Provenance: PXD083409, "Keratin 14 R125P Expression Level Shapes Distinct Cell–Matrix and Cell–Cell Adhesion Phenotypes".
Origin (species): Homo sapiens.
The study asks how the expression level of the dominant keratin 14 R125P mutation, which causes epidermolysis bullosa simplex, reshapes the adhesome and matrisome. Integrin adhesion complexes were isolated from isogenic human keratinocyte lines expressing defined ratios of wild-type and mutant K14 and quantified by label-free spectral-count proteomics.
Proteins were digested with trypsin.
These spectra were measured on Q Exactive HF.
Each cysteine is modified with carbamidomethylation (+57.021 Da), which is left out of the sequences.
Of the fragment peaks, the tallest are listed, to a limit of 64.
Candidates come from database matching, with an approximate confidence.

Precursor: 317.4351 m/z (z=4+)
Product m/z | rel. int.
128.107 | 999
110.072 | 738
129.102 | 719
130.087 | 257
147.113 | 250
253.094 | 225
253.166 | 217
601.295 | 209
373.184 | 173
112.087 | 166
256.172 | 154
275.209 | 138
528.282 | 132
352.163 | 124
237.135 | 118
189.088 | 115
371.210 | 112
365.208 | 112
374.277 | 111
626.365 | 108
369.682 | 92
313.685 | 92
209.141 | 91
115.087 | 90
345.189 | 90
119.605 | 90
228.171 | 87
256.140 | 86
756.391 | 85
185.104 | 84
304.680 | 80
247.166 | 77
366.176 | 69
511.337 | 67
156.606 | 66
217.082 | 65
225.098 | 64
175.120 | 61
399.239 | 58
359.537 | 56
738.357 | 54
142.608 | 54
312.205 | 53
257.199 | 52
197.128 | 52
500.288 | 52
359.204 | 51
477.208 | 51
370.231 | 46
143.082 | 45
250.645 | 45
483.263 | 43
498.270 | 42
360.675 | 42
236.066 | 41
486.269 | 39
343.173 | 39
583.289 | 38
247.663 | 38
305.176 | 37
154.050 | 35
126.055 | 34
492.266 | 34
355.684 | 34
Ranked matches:
* [Acetyl]-LRSEIDHVKK, 80%
* other, 20%
Neutral mass: 1265.711 Da
Annotated peaks:
128.107,a1
110.072,H immonium
129.102,y1-H2O
130.087,y1-NH3
147.113,y1
253.094,internal-DH
373.184,internal-RSE
112.087,R-NH3 immonium
256.172,y4++
275.209,y2
528.282,b4
352.163,internal-DHV
237.135,internal-HV
189.088,internal-SE-CO
371.210,y9+++
374.277,y3
626.365,y5
313.685,y5++
209.141,internal-HV-CO
228.171,internal-VK
756.391,b6
304.680,y5-H2O++
366.176,internal-IDH
511.337,y4
156.606,b2++
217.082,internal-SE
225.098,internal-DH-CO
399.239,b3
312.205,b2
257.199,y2-H2O
370.231,y6++
486.269,internal-RSEI
305.176,y5-NH3++